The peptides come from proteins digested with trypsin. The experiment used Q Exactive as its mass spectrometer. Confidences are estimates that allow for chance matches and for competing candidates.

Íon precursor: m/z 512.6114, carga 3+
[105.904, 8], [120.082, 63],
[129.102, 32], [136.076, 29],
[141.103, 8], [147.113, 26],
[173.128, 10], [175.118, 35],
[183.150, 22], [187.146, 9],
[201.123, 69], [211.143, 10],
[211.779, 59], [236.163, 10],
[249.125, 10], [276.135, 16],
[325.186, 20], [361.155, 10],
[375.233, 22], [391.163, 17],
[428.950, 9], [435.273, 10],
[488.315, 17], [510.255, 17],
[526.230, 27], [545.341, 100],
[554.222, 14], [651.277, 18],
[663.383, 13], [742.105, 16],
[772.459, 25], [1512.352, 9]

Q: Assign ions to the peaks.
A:
175.12	y1
375.23	y3
488.32	y4
545.34	y5
772.46	y7
276.14	b2
391.16	b3
554.22	b4
651.28	b5
526.23	a4
173.13	int. LS-CO
183.15	int. PI-CO
201.12	int. LS
211.14	int. PI
325.19	int. PIN
120.08	immonium F
136.08	immonium Y

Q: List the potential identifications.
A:
* FQDYPINIGLLSR (0.99)

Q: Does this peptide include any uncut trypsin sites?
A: None present.